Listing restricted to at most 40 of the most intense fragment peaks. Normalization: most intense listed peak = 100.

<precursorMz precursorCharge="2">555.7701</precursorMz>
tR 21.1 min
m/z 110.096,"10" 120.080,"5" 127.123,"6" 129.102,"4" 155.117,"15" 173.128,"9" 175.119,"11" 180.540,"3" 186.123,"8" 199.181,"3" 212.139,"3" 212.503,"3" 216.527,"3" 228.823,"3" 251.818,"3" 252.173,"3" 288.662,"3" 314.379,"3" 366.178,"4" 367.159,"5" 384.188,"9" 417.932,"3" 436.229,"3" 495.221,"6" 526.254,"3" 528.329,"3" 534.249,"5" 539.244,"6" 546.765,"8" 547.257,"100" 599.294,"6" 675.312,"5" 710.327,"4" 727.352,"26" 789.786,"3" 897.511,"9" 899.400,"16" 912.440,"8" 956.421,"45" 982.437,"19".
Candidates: {"(+26)-KGGDQYFNR": 0.90}
Theoretical neutral mass: 1109.5254 Da
Error: +0.2 ppm
Intensity explained: 70%
Bond coverage: 6 of 8
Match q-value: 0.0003
From protein: Uncharacterized protein (Fjoh_0601, A5FMD1)
Residues whose order the peaks leave open: G3-D4, F7-N8
Marked peaks:
- 120.080: immonium F
- 127.123: a1
- 155.117: b1
- 175.119: y1
- 212.139: b2
- 366.178: b4-18
- 367.159: b4-17
- 384.188: b4
- 436.229: y3
- 495.221: b5-17
- 546.765: parent-18^2+
- 547.257: parent-17^2+
- 599.294: y4
- 675.312: b6
- 710.327: y5-17
- 727.352: y5
- 899.400: y7
- 956.421: y8

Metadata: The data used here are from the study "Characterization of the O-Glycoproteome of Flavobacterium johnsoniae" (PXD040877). Sample origin: Flavobacterium johnsoniae UW101. The sample: strain: UW101; extract: SDS-PAGE gel bands, trypsin digest. The enzyme used for digestion was trypsin. Acquisition instrument: Orbitrap Fusion Lumos.